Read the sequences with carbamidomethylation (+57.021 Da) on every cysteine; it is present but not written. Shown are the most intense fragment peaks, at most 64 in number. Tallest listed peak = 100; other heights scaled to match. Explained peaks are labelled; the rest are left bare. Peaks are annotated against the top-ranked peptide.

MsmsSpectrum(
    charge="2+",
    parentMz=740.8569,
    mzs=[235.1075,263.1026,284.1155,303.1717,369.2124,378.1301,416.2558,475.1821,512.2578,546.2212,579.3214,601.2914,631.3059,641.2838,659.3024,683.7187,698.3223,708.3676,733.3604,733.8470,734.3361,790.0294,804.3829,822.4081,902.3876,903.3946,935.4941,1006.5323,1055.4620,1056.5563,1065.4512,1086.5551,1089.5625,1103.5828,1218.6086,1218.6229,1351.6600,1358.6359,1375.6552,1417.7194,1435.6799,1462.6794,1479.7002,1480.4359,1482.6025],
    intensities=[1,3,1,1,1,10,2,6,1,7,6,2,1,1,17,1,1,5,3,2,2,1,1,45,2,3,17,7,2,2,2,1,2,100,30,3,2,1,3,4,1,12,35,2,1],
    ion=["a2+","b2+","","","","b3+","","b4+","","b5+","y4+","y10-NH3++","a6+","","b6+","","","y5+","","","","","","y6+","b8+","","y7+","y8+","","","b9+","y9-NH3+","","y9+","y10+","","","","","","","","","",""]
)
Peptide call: DFDPAINEYLQR [0.99]
Error: -0.1 ppm; Intensity explained: 74%; Backbone bonds with an ion: 8 of 11; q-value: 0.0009; Measured neutral mass: 1479.699 Da

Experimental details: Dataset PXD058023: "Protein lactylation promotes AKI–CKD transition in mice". The sample under study is from Mus musculus. Recorded for this sample: material: kidney. Enzyme used for proteolysis: trypsin. The instrument used was timsTOF Pro. The peak lists were processed by MaxQuant, which moves fragments of known charge to their 1+ m/z.